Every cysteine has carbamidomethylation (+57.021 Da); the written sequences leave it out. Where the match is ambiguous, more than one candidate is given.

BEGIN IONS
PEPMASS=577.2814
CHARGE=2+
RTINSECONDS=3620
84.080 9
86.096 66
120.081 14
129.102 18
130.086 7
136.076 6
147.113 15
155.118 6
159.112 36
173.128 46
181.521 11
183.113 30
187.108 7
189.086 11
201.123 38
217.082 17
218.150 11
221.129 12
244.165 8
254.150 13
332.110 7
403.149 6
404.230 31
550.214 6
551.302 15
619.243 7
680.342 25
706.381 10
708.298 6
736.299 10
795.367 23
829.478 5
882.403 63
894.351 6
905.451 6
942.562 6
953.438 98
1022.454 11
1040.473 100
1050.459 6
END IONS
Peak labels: y1 +K (147.11), y2 +A (218.15), y3 +W (404.23), y4 +F (551.30), y5 +E (680.34), y6 +D (795.37), y7 +S (882.40), y8 +A (953.44), y9 +S (1040.47), b2 +LS (201.12), y1-H2O (129.10), y1-NH3 (130.09), y9-H2O (1022.45), b2-H2O (183.11), b3-H2O (254.15), a2 (173.13), a3 (244.17), int SDE (332.11), int ASDE (403.15), imm(K-NH3) (84.08), imm(L/I) (86.10), imm(F) (120.08)
Candidate peptides:
#1 LSASDEFWAK - near certain
Calculated mass: 1152.5451 Da
Mass error: +2.7 ppm
Intensity explained: 79%
Cleavages seen: 9 of 9
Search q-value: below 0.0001
Source protein: RING-type E3 ubiquitin transferase (TGME49_261450, S8GLX9)
Position in protein: 194-203
Protein's organism: Toxoplasma gondii

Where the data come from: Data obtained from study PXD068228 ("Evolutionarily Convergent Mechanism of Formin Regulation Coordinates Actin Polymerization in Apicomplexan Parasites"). The sample originates from Toxoplasma gondii ME49. Sample details: strain: ME49; extract: in-gel tryptic digest. Digestion was done with trypsin. MS instrument: Orbitrap Eclipse.